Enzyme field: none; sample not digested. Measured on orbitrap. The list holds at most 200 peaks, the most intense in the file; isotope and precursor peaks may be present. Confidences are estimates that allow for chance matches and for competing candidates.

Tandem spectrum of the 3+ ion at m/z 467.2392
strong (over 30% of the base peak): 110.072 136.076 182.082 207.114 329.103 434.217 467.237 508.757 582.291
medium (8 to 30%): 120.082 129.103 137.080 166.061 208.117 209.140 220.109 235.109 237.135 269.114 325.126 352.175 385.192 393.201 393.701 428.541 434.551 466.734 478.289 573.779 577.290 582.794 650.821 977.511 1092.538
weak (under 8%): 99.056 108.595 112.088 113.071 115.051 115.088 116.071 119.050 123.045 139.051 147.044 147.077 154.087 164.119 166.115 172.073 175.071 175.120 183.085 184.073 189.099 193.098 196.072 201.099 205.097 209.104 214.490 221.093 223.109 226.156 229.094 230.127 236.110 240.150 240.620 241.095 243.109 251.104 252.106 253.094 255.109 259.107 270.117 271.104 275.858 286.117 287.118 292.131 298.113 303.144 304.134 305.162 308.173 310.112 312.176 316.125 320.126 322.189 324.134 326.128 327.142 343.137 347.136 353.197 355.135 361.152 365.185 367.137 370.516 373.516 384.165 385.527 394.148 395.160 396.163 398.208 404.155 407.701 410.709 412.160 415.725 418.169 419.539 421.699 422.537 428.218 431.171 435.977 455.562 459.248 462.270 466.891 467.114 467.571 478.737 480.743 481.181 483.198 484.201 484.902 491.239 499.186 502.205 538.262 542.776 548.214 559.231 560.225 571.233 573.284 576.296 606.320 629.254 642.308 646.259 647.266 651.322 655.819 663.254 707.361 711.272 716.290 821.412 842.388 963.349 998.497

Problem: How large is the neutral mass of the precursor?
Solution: 1398.696 Da, calculated as (m/z − 1.00728) × 3.

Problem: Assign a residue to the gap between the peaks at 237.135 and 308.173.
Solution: The gap is 71.038, which matches alanine (A), residue mass 71.037.

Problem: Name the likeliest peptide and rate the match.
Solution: VHADRNTFHRF (99%)

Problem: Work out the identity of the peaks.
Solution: 582.291 is y9++, 434.217 is y10+++, 467.237 is prec+++, 110.072 is imm(H), 977.511 is y7, 650.821 is y10++, 237.135 is b2, 1092.538 is y8, 434.551 is y10+++ isotope, 582.794 is y9++ isotope, 573.779 is y9-NH3++, 120.082 is imm(F), 209.140 is a2, 459.248 is y3, 642.308 is y10-NH3++, 821.412 is y6, 651.322 is y10++ isotope, 707.361 is y5, 573.284 is y9-H2O++, 538.262 is y8-NH3++, 480.743 is y7-NH3++, 230.127 is y3++, 606.320 is y4, 322.189 is y2, 305.162 is y2-NH3, 467.571 is prec+++ isotope, 308.173 is b3, 112.088 is imm(R-NH3), 324.134 is internal HAD